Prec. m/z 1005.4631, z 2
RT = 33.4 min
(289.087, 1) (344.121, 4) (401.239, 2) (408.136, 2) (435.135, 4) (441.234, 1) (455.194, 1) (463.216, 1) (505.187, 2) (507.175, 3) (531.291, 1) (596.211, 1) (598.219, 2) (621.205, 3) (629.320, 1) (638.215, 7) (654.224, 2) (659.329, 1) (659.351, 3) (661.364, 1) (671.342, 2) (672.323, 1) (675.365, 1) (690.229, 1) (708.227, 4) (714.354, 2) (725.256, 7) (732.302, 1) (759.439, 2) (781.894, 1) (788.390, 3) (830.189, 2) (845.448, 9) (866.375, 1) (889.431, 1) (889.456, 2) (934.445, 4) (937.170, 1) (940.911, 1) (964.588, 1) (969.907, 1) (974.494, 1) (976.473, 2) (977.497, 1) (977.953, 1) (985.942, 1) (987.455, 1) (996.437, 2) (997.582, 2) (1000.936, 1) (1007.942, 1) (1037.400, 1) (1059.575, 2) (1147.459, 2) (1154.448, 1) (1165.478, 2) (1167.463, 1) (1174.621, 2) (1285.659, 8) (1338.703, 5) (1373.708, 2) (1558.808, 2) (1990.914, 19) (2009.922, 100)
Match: QC(cam)YADSPETLSVQDGALR
Confidence in the match: 90%
Modified residues: carbamidomethylation on C2; Calculated monoisotopic mass: 2008.9160 Da; Precursor error: -2.2 ppm; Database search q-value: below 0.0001; Source protein: Glucan endo-1,3-beta-glucosidase (CCNA_00384, A0A0H3C3G8); Protein's organism: Caulobacter vibrioides; Observed mass: 2008.912 Da; Residues whose order the peaks leave open: Q1-D5, P7-E8, T9-L10, S11-V12, D14-R18
Fragment ions: 2009.922 -> precursor; 845.448 -> y8; 1285.659 -> y12; 638.215 -> b5; 725.256 -> b6; 435.135 -> b3-NH3; 708.227 -> b6-NH3; 659.351 -> y6; 621.205 -> b5-NH3; 401.239 -> internal-TLSV; 505.187 -> b4-H2O; 1147.459 -> b10-H2O; 1059.575 -> y10; 1165.478 -> b10; 441.234 -> internal-PETL; 531.291 -> y5

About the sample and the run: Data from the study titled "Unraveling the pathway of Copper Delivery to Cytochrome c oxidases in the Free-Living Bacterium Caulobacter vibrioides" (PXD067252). Taxonomy: Caulobacter vibrioides NA1000. Sample details: strain: NA1000; material: whole cells. For digestion, trypsin was used. MS/MS acquired on timsTOF Pro.